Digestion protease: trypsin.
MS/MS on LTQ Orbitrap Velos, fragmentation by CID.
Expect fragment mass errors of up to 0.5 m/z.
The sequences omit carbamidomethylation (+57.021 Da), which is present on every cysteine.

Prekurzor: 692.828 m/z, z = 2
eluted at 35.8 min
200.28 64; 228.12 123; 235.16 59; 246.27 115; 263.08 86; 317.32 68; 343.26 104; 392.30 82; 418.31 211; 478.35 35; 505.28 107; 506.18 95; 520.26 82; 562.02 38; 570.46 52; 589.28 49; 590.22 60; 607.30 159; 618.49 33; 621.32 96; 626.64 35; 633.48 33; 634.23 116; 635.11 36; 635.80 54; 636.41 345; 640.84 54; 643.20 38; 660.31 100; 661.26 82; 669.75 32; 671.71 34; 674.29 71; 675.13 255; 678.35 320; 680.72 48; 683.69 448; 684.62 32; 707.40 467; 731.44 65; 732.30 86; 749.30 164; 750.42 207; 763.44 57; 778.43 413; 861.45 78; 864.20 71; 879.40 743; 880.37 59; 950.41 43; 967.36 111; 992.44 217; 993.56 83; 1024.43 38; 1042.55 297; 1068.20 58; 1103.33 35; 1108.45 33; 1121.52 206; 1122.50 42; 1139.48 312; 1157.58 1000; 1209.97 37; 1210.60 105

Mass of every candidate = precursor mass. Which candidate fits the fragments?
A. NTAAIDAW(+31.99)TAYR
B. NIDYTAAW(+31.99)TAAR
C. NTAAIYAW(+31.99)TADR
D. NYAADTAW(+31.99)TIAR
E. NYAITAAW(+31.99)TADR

It's B: NIDYTAAW(+31.99)TAAR.

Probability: 90%
Matched peaks: 200.28 a2, 228.12 b2, 246.27 y2, 317.32 y3, 343.26 b3, 418.31 y4, 478.35 a4, 589.28 b5-H2O, 590.22 b5-NH3, 607.30 b5, 635.80 y11^2, 636.41 y5, 660.31 b6-H2O, 678.35 b6, 683.69 precursor-H2O^2, 707.40 y6, 731.44 b7-H2O, 732.30 b7-NH3, 749.30 b7, 778.43 y7, 861.45 y8-H2O, 879.40 y8, 880.37 y8 iso1, 950.41 b8-NH3, 967.36 b8, 1042.55 y9, 1121.52 b10-H2O, 1139.48 b10, 1157.58 y10, 1210.60 b11